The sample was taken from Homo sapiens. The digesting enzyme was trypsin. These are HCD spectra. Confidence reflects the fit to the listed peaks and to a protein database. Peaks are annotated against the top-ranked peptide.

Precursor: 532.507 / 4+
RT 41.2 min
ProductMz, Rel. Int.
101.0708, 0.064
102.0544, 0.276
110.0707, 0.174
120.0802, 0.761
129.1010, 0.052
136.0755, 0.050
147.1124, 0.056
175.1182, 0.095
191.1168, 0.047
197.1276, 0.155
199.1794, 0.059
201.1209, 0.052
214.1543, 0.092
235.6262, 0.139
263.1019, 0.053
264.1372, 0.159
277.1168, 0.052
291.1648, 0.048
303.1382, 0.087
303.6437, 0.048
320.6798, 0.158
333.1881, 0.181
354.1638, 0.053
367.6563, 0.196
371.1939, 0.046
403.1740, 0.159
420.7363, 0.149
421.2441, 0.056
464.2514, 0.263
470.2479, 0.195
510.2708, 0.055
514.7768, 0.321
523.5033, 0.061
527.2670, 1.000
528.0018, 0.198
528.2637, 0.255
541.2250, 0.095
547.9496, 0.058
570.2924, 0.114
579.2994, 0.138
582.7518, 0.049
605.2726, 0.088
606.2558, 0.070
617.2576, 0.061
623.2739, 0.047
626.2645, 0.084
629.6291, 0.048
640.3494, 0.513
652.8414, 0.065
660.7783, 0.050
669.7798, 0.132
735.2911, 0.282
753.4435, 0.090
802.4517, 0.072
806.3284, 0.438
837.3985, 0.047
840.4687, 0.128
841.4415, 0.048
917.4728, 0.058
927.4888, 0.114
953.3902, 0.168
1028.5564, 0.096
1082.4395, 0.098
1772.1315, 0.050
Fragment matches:
  175.1182 y1
  333.1881 y3
  470.2479 y4
  235.6262 y4^2
  527.2670 y5
  264.1372 y5^2
  640.3494 y6
  320.6798 y6^2
  753.4435 y7
  840.4687 y8
  420.7363 y8^2
  927.4888 y9
  464.2514 y9^2
  1028.5564 y10
  514.7768 y10^2
  579.2994 y11^2
  652.8414 y12^2
  371.1939 b3
  623.2739 b5
  570.2924 y11-H2O^2
  354.1638 b3-NH3
  605.2726 b5-H2O
  606.2558 b5-NH3
  303.1382 b5-H2O^2
  735.2911 b6-NH3
  367.6563 b6-H2O^2
  806.3284 b7-NH3
  403.1740 b7-H2O^2
  953.3902 b8-NH3
  1082.4395 b9-NH3
  541.2250 b9-H2O^2
  101.0708 a1
  214.1543 a2
  528.0018 p-H2O^4
  201.1209 internal SL
  277.1168 internal FE
  102.0544 imm(E)
  110.0707 imm(H)
  120.0802 imm(F)
Sequences that fit:
* QLEDHEAFETSSLIGHSAR | 99%
Chemical formula: C90H139N27O33 | Explained intensity: 81% | Cleavages seen: 13 of 18 | Protein match: F-box/WD repeat-containing protein 2 (FBXW2, Q9UKT8) | Protein positions: 132-150 | Species: Homo sapiens